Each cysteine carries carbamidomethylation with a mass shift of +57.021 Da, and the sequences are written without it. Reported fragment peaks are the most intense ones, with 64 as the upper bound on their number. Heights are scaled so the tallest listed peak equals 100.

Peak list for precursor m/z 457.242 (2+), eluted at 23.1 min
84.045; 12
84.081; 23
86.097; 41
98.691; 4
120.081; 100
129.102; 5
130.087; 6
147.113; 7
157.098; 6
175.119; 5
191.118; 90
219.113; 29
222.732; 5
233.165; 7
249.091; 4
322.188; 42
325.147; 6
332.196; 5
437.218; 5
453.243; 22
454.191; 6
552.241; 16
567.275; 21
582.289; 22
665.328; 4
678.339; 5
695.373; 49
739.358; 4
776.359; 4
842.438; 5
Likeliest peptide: AFIEVGQK and a sodium ion in place of a proton (+21.982 Da), position not fixed by the fragments
Reliability: very likely
Alternatives: -
Observed mass: 912.469 Da
Explained peaks: 120.081: F immonium; 191.118: a2+; 695.373: y6+; 86.097: L/I immonium; 219.113: b2+; 84.081: K-NH3 immonium; 582.289: b5+; 84.045: Q-NH3 immonium; 147.113: y1+; 130.087: y1-NH3+; 157.098: VG internal; 842.438: y7+; 678.339: y6-NH3+; 332.196: b3+; 129.102: y1-H2O+

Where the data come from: Cleavage enzyme: trypsin. Fragment ions were generated by HCD.